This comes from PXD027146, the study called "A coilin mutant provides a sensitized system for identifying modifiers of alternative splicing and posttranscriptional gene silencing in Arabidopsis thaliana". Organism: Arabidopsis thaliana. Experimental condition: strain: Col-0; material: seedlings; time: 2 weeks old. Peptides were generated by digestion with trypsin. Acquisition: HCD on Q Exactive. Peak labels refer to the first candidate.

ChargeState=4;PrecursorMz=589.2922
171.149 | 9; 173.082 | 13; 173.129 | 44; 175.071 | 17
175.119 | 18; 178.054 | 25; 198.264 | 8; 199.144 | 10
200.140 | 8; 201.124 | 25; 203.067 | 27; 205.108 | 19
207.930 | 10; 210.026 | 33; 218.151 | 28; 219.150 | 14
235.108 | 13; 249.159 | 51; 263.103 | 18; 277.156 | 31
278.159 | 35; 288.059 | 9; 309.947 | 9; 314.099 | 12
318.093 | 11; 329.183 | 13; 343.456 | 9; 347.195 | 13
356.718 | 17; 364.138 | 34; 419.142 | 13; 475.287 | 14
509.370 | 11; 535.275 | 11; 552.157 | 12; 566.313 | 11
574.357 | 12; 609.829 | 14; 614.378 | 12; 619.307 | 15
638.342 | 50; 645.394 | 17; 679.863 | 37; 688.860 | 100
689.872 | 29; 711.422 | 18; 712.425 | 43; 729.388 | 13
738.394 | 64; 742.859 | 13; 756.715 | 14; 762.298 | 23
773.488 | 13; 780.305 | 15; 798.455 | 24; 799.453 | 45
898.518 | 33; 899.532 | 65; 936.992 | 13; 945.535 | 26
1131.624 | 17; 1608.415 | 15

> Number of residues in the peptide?
Residue count: 22.

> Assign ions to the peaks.
171.149 internal VV-CO, 175.071 a2, 199.144 internal VV, 200.140 y2-H2O, 201.124 y2-NH3, 203.067 b2, 218.151 y2, 235.108 internal DF-CO, 263.103 internal DF, 318.093 b3, 329.183 y3-H2O, 347.195 y3, 419.142 b4, 475.287 y4, 566.313 y10++, 574.357 y5, 609.829 y11++, 638.342 y12++, 645.394 y6, 679.863 y13-H2O++, 688.860 y13++, 729.388 y14-H2O++, 738.394 y14++, 762.298 b7-H2O, 773.488 y7, 780.305 b7, 945.535 y9, 1131.624 y10

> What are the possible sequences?
SDDTVDFVVTGSWGDKAVKEAK
Confidence in the match: almost certain, 99%